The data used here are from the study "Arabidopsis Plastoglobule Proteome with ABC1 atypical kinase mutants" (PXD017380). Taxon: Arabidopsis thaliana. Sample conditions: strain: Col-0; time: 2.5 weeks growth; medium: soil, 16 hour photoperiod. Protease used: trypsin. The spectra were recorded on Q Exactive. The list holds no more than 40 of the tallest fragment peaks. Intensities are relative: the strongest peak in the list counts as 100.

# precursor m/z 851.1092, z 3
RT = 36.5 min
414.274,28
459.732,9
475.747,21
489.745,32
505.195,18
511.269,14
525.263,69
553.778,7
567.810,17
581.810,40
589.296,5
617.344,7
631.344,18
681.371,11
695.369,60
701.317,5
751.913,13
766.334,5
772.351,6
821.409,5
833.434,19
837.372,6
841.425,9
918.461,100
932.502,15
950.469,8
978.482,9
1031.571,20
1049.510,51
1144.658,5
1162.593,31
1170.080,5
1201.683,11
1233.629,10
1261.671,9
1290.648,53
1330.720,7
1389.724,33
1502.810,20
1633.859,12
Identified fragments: y4 = 414.274 | y7 +EYD = 821.409 | y8 +P = 918.461 | y8 2+ = 459.732 | y11 +ALM = 1233.629 | y12 +G = 1290.648 | y22 2+ = 1170.080 | b8 = 841.425 | b9 +H = 978.482 | b9 2+ = 489.745 | b10 +A = 1049.510 | b10 2+ = 525.263 | b11 +L = 1162.593 | b11 2+ = 581.810 | b12 +V = 1261.671 | b12 2+ = 631.344 | b14 +GA = 1389.724 | b14 2+ = 695.369 | b15 +L = 1502.810 | b15 2+ = 751.913 | b16 +M = 1633.859 | internal-PEYD = 505.195 | internal-PEYDPV = 701.317
Leading candidate: LVAYHEAGHALVGALMPEYDPVAK
Chance of being right: 99%
PTMs: none | Chemical formula: C117H179N29O33S | Theoretical neutral mass: 2550.2941 Da | Mass error: +4.6 ppm | Cleavages seen: 12 of 23 | Precursor neutral mass: 2550.306 Da | Residues whose order the peaks leave open: L1-V2, A3-G8, E18-D20, P21-K24